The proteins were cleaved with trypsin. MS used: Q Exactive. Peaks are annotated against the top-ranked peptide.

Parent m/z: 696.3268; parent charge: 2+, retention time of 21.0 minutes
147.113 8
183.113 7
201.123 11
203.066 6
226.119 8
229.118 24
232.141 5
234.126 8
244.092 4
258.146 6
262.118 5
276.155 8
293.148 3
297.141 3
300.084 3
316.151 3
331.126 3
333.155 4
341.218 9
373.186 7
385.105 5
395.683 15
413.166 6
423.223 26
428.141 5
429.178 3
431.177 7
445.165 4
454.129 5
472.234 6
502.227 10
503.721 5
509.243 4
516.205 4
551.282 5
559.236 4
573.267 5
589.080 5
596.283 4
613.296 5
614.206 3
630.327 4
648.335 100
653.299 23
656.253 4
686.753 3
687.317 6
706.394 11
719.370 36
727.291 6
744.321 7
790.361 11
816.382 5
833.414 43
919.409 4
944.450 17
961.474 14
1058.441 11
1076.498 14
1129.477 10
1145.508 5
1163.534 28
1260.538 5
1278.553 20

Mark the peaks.
147.113 y1
276.155 y2
423.223 y3
551.282 y4
648.335 y5
719.370 y6
833.414 y7
961.474 y8
1076.498 y9
1163.534 y10
1278.553 y11
229.118 b2
316.151 b3
431.177 b4
559.236 b5
744.321 b7
258.146 y2-H2O
630.327 y5-H2O
816.382 y7-NH3
944.450 y8-NH3
472.234 y8-H2O++
573.267 y10-H2O++
1260.538 y11-H2O
413.166 b4-H2O
656.253 b6-NH3
727.291 b7-NH3
201.123 a2
687.317 precursor-H2O++
203.066 int DS
226.119 int PQ
244.092 int DQ
331.126 int SDQ
373.186 int PQF
445.165 int SDQN
502.227 int PQFE

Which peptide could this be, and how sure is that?
- LDSDQNAPQFEK (high, 99%)

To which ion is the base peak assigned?
What appears at m/z 648.335 is y5, namely the last 5 residues (PQFEK), charge 1+.

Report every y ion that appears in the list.
y1, y2, y3, y4, y5, y6, y7, y8, y9, y10 and y11.